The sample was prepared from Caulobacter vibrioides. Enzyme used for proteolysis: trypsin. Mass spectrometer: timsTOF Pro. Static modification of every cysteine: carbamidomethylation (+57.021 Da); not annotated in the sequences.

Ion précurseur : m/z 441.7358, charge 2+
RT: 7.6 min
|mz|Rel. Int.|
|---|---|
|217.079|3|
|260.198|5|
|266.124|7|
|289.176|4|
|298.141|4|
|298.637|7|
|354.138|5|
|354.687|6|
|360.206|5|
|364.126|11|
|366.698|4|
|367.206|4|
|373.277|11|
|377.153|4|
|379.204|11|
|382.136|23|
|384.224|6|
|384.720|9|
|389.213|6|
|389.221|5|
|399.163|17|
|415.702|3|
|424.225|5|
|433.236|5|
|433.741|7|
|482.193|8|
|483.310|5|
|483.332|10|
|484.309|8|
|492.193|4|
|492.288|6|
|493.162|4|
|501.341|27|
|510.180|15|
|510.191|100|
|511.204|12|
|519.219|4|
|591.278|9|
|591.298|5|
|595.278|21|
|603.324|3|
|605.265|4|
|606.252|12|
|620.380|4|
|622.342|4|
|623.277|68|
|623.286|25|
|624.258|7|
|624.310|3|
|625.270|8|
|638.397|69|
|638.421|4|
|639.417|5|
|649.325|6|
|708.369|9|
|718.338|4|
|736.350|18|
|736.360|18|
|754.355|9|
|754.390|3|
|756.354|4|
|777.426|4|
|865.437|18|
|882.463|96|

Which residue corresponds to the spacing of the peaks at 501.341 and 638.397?
The two peaks differ by 137.056; this matches histidine (H), residue mass 137.059.

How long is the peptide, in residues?
Its length is 7 residues.

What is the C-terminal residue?
K (lysine).

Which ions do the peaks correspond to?
y2 +IK = 260.198, y3 +L = 373.277, y4 +Q = 501.341, y5 +H = 638.397, y6^2 +E = 384.224, b3 +DEH = 382.136, b4 +Q = 510.191, b5 +L = 623.277, b6 +I = 736.360, y4-NH3 = 484.309, b3-H2O = 364.126, b4-NH3 = 493.162, b5-H2O = 605.265, b5-NH3 = 606.252, a2 = 217.079, a3 = 354.138, a5 = 595.278, a6 = 708.369, prec = 882.463, int HQ = 266.124

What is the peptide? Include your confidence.
DEHQLIK (near certain)

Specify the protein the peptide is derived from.
Large ribosomal subunit protein bL25 (rplY, Q9AAV8), residues 97 to 103.

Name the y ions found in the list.
y2, y3, y4, y5 and y6.